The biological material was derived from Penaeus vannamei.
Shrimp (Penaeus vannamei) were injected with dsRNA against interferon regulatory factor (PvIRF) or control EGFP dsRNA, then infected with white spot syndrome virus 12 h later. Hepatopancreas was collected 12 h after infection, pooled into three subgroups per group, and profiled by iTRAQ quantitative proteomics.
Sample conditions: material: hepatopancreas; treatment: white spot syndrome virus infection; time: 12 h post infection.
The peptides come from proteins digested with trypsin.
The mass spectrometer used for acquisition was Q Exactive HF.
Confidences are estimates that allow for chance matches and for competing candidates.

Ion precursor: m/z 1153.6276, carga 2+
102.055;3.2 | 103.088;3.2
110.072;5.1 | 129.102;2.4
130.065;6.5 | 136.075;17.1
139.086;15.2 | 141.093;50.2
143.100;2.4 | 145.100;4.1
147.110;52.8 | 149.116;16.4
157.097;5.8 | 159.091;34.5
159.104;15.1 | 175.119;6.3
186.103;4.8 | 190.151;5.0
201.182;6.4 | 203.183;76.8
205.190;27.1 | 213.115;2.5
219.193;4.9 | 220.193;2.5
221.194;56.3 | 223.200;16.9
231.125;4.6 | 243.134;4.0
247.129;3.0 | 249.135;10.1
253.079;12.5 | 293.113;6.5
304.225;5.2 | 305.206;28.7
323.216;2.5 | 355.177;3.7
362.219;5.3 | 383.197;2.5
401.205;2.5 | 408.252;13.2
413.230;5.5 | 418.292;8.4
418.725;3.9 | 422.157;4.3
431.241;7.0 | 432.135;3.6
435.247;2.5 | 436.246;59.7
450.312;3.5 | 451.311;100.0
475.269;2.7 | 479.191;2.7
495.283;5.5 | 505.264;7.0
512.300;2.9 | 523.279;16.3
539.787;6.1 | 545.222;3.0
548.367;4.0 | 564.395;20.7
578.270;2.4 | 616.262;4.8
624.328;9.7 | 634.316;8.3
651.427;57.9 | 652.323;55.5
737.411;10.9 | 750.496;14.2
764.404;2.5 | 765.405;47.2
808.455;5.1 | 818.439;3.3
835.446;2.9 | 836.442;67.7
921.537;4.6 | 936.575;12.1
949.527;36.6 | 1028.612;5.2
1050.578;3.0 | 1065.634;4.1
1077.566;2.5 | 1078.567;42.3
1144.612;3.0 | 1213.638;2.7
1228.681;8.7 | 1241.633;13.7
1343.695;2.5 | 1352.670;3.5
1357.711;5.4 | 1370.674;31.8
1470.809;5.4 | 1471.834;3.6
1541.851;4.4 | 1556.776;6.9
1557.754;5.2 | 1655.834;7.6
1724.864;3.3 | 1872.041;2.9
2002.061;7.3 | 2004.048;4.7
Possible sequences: {"(+304.21)-MSELALEYEWVSIK(+304.21)": "99%"}
Calculated monoisotopic mass: 2305.2489 Da
From protein: Putative carboxypeptidase A1-like (C7M84_005109, A0A3R7QEK8)
Location: 237-250
Observed mass: 2305.241 Da
Peptide ends: one end was not made by the enzyme
Stretches of unproven order: none
Assigned peaks: imm. E 102.055; imm. Y 136.075; imm. W 159.091; internal-EL 243.134; internal-EY 293.113; a1 408.252; b1 436.246; y1 451.311; internal-YEW 479.191; a2 495.283; b2-H2O 505.264; b2 523.279; y2 564.395; a3 624.328; b3-H2O 634.316; y3 651.427; b3 652.323; a4 737.411; y4 750.496; b4 765.405; b5-H2O 818.439; b5 836.442; a6 921.537; y5 936.575; b6 949.527; a7 1050.578; y6 1065.634; b7 1078.567; precursor-H2O++ 1144.612; a8 1213.638; y7 1228.681; b8 1241.633; b9-H2O 1352.670; y8 1357.711; b9 1370.674; y9 1470.809; y10 1541.851; b10 1556.776; b11 1655.834; b12-H2O 1724.864